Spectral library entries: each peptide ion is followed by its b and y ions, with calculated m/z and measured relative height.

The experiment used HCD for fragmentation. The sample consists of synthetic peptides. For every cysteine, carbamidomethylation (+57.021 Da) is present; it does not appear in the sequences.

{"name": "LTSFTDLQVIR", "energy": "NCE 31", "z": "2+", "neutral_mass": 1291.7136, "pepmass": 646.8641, "ions": [[175.119, 15, "y1"], [215.139, 32, "b2"], [288.203, 10, "y2"], [302.171, 2, "b3"], [387.271, 13, "y3"], [422.748, 1, "y7(2+)"], [496.282, 3, "y8(2+)"], [515.330, 19, "y4"], [550.287, 2, "b5"], [590.322, 2, "y10(2+)"], [628.414, 32, "y5"], [665.314, 1, "b6"], [743.441, 41, "y6"], [778.398, 1, "b7"], [844.489, 80, "y7"], [991.557, 34, "y8"], [1078.589, 100, "y9"], [1179.637, 18, "y10"]]}

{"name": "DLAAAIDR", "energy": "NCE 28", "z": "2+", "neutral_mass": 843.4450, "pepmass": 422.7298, "ions": [[175.119, 12, "y1"], [229.118, 47, "b2"], [290.146, 3, "y2"], [300.155, 18, "b3"], [308.674, 1, "y6(2+)"], [371.193, 4, "b4"], [403.230, 11, "y3"], [442.230, 2, "b5"], [474.267, 34, "y4"], [545.304, 55, "y5"], [616.341, 100, "y6"]]}

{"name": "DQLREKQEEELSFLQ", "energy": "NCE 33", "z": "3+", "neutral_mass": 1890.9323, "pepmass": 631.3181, "ions": [[147.076, 100, "y1"], [244.093, 30, "b2"], [260.160, 19, "y2"], [357.177, 5, "b3"], [449.741, 2, "b7(2+)"], [513.278, 13, "b4"], [578.783, 9, "b9(2+)"], [642.321, 13, "b5"], [643.305, 28, "b10(2+)"], [699.847, 19, "b11(2+)"], [743.363, 34, "b12(2+)"], [768.389, 2, "y12(2+)"], [770.416, 11, "b6"], [816.897, 26, "b13(2+)"], [873.439, 6, "b14(2+)"], [898.474, 5, "b7"], [1027.517, 4, "b8"], [1156.559, 4, "b9"], [1285.602, 1, "b10"]]}

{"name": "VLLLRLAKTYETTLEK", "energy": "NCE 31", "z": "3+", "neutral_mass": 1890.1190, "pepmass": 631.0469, "ions": [[147.113, 27, "y1"], [213.160, 45, "b2"], [276.155, 12, "y2"], [326.244, 7, "b3"], [389.239, 5, "y3"], [442.224, 2, "y7(2+)"], [454.326, 3, "b8(2+)"], [490.287, 5, "y4"], [492.748, 5, "y8(2+)"], [504.850, 18, "b9(2+)"], [556.795, 5, "y9(2+)"], [586.382, 1, "b10(2+)"], [591.335, 16, "y5"], [595.429, 5, "b5"], [650.903, 3, "b11(2+)"], [701.427, 2, "b12(2+)"], [708.513, 3, "b6"], [720.377, 23, "y6"], [726.906, 4, "y12(2+)"], [751.951, 3, "b13(2+)"], [779.550, 17, "b7"], [783.448, 24, "y13(2+)"], [839.991, 100, "y14(2+)"], [873.014, 4, "b15(2+)"], [883.441, 23, "y7"], [896.533, 35, "y15(2+)"], [907.645, 20, "b8"], [984.488, 18, "y8"], [1112.583, 3, "y9"]]}